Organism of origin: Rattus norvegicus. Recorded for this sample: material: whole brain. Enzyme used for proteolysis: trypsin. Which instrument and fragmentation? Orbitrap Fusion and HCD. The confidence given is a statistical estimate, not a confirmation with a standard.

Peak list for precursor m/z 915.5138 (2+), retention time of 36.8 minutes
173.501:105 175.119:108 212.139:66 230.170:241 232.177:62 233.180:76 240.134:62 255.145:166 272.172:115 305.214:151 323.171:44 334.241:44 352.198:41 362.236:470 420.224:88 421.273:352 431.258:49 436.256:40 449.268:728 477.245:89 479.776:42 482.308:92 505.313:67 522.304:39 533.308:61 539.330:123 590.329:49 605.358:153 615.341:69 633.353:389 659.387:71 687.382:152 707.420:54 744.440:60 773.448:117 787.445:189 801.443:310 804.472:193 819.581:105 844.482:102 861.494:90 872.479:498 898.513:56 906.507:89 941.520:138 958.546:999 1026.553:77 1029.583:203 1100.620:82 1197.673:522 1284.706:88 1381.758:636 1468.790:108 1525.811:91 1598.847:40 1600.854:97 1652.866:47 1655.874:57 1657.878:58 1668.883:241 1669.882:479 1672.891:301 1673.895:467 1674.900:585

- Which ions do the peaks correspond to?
  175.119 is y1, 272.172 is y2, 482.308 is y4, 539.330 is y5, 707.420 is y7, 804.472 is y8, 861.494 is y9, 958.546 is y10, 479.776 is y10++, 1029.583 is y11, 1100.620 is y12, 1197.673 is y13, 1284.706 is y14, 1381.758 is y15, 1468.790 is y16, 362.236 is b1, 449.268 is b2, 633.353 is b4, 801.443 is b6, 872.479 is b7, 1026.553 is b9, 255.145 is y2-NH3, 522.304 is y5-NH3, 787.445 is y8-NH3, 941.520 is y10-NH3, 615.341 is b4-H2O, 334.241 is a1, 421.273 is a2, 605.358 is a4, 773.448 is a6, 844.482 is a7, 906.507 is precursor-H2O++, 240.134 is int PAA, 323.171 is int APGP, 420.224 is int PGPPA, 436.256 is int PAGPL, 477.245 is int PGPPAG, 533.308 is int PPAGPL, 305.214 is whole tag

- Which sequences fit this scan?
  (tmtpro)-GSPSPAAPGPPAGPLPR, 99%